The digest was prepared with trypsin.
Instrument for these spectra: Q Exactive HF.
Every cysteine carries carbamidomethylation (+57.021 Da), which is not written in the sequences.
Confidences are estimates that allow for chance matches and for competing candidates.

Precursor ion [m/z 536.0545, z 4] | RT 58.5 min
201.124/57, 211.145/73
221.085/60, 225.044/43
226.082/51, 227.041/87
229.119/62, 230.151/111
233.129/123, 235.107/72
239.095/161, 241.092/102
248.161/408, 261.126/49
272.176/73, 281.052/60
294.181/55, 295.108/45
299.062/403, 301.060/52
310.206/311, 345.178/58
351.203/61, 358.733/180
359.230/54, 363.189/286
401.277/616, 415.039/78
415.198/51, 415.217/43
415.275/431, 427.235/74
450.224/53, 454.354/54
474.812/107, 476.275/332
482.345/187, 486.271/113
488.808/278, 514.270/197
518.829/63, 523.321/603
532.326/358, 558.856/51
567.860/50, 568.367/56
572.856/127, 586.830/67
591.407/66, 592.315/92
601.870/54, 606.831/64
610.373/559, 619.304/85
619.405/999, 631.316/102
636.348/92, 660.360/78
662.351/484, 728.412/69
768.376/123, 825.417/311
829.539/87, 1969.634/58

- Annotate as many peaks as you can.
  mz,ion
619.405,b5+
523.321,b9-H2O++
610.373,b11++
662.351,y5+
415.275,b7++
248.161,y2+
532.326,b9++
476.275,y4+
825.417,y6+
310.206,b5++
363.189,y3+
488.808,b8++
482.345,b4+
358.733,b6++
572.856,b10-H2O++
233.129,internal-PY-CO
230.151,y2-H2O+
829.539,b7+
211.145,internal-PL
235.107,internal-FS
591.407,a5+
229.119,internal-LD
345.178,y3-H2O+
201.124,internal-LD-CO
454.354,a4+
415.198,internal-WLD
261.126,internal-PY

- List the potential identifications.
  {"RLVIHPLFSVGPYWLDTK": "almost certain, 99%"}